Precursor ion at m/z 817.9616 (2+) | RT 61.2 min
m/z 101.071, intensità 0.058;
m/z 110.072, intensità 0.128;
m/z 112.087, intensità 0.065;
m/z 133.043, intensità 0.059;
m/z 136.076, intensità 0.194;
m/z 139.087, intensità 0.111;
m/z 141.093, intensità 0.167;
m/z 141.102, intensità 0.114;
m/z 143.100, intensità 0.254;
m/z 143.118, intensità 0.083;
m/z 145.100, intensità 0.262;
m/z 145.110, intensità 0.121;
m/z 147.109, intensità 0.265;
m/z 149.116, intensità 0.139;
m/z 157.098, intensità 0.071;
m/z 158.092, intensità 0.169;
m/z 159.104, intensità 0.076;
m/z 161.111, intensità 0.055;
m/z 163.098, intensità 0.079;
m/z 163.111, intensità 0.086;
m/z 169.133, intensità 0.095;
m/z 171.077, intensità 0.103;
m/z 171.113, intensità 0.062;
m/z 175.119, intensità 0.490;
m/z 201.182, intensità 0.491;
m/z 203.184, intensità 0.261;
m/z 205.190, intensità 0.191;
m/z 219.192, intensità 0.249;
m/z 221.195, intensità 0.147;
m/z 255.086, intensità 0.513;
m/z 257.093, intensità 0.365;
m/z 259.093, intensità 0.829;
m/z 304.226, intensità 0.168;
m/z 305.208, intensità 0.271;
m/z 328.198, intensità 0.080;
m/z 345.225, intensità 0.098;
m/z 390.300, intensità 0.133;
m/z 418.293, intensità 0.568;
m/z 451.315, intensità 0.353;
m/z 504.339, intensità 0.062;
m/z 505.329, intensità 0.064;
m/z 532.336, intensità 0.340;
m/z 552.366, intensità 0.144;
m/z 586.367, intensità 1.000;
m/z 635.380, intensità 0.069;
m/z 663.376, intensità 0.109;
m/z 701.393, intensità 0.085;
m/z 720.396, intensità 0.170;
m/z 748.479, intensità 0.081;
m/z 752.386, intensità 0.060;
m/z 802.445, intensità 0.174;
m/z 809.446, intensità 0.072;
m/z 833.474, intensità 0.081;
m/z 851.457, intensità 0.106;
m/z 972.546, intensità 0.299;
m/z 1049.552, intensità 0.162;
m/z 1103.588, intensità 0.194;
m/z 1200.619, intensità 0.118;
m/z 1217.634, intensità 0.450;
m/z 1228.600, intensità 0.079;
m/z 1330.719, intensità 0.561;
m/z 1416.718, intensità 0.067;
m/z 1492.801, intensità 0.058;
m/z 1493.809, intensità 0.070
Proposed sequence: (itraq8)-LNMGITDLQGLR [99%]
Modifications: an iTRAQ 8-plex tag on the N-terminus; Chemical formula: C63[13C]7H123N20[15N]O21S; Calculated monoisotopic mass: 1633.9128 Da; Intensity explained: 45%; Precursor neutral mass: 1633.909 Da; Stretches of unproven order: L8-Q9, G10-L11
Matched peaks: 586.367 = y(5), 418.293 = b(1), 1330.719 = b(10)-NH3, 175.119 = y(1), 1217.634 = y(11), 532.336 = b(2), 972.546 = y(9), 1103.588 = y(10), 802.445 = y(7), 720.396 = b(4), 158.092 = y(1)-NH3, 1049.552 = b(7), 390.300 = a(1), 1200.619 = y(11)-NH3, 663.376 = b(3), 345.225 = y(3), 701.393 = y(6), 143.118 = internal GI-CO, 833.474 = b(5), 328.198 = y(3)-NH3, 809.446 = precursor-NH3++, 635.380 = a(3), 112.087 = R-NH3 immonium, 504.339 = a(2), 171.113 = internal GI, 101.071 = Q immonium

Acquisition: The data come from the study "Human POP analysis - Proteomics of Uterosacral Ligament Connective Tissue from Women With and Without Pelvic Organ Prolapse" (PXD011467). Source species: Homo sapiens. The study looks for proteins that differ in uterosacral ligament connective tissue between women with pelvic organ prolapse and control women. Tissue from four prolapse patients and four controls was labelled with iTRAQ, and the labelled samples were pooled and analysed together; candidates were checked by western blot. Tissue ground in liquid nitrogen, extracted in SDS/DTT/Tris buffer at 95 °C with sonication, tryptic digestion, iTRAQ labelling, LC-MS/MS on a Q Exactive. Experimental condition: material: uterosacral ligament connective tissue. Digest: trypsin. Spectra were acquired on Q Exactive.